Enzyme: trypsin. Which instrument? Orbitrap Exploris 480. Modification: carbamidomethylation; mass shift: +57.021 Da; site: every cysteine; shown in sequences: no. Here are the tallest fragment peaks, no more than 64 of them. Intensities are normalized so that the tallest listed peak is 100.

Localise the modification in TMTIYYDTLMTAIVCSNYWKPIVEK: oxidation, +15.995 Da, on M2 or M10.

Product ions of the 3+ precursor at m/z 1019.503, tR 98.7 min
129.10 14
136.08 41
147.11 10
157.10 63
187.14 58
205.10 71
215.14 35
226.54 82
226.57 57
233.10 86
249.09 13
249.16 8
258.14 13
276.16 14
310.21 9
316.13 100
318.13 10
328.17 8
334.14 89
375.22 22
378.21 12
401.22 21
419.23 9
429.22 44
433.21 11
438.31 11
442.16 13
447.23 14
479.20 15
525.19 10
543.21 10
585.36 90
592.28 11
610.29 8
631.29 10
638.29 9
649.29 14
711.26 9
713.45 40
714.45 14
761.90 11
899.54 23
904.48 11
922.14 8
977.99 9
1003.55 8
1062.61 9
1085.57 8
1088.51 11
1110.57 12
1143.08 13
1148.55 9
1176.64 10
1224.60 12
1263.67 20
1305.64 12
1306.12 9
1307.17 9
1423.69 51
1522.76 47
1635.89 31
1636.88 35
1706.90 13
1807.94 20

M10 accounts for b2 at 233.10, b3 at 334.14 and b4 at 447.23, which M2 cannot do. Position of the modification: M10. Written out: TMTIYYDTLM(ox)TAIVCSNYWKPIVEK.

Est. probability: 99%
Matched peaks: 147.11 = y1, 276.16 = y2, 375.22 = y3, 585.36 = y5, 713.45 = y6, 899.54 = y7, 1062.61 = y8, 1176.64 = y9, 1263.67 = y10, 1423.69 = y11, 1522.76 = y12, 761.90 = y12^2+, 1706.90 = y14, 1807.94 = y15, 904.48 = y15^2+, 977.99 = y16^2+, 1305.64 = y21^2+, 233.10 = b2, 334.14 = b3, 447.23 = b4, 610.29 = b5, 129.10 = y1-18, 258.14 = y2-18, 316.13 = b3-18, 429.22 = b4-18, 592.28 = b5-18, 205.10 = a2, 419.23 = a4, 187.14 = int TI-28, 215.14 = int TI, 249.09 = int M(ox)T, 310.21 = int PIV, 378.21 = int TIY, 433.21 = int LM(ox)TA, 438.31 = int KPIV, 442.16 = int YYD, 136.08 = imm Y